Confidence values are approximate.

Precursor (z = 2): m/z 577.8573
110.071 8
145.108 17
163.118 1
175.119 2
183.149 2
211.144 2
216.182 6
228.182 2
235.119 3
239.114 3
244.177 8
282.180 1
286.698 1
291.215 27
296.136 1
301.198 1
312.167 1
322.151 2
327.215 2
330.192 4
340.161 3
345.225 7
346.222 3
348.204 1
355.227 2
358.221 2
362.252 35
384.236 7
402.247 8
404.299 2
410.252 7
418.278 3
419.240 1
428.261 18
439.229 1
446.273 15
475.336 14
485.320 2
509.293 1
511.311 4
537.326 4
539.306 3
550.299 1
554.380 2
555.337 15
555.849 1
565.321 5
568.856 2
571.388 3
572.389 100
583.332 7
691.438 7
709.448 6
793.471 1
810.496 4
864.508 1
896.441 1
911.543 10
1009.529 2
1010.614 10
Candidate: [iTRAQ4plex]-VTTHPLAK[iTRAQ4plex] (99%)
Calculated mass: 1153.7063 Da | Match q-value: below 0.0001 | Species: Mus musculus | Residues whose order the peaks leave open: none
Matched peaks: 291.215 = y1, 362.252 = y2, 475.336 = y3, 572.389 = y4, 286.698 = y4²⁺, 709.448 = y5, 355.227 = y5²⁺, 810.496 = y6, 911.543 = y7, 244.177 = b1, 345.225 = b2, 446.273 = b3, 583.332 = b4, 793.471 = b6, 864.508 = b7, 554.380 = y4-H2O, 327.215 = b2-H2O, 428.261 = b3-H2O, 565.321 = b4-H2O, 216.182 = a1, 418.278 = a3, 555.337 = a4, 568.856 = precursor-H2O²⁺, 183.149 = internal-PL-CO, 211.144 = internal-PL, 235.119 = internal-HP, 239.114 = internal-TH, 282.180 = internal-PLA, 322.151 = internal-TTH-H2O, 340.161 = internal-TTH, 348.204 = internal-HPL, 419.240 = internal-HPLA, 110.071 = imm H, 145.108 = tag ion

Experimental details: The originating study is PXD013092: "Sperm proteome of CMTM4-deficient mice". The biological source of the sample is Mus musculus. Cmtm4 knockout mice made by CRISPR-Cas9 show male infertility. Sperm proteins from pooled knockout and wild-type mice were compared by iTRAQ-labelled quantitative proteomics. Recorded for this sample: material: sperm; itraq mix: Cmtm4 knockout and wild type. The proteins had been digested by trypsin. MS/MS acquired on Q Exactive.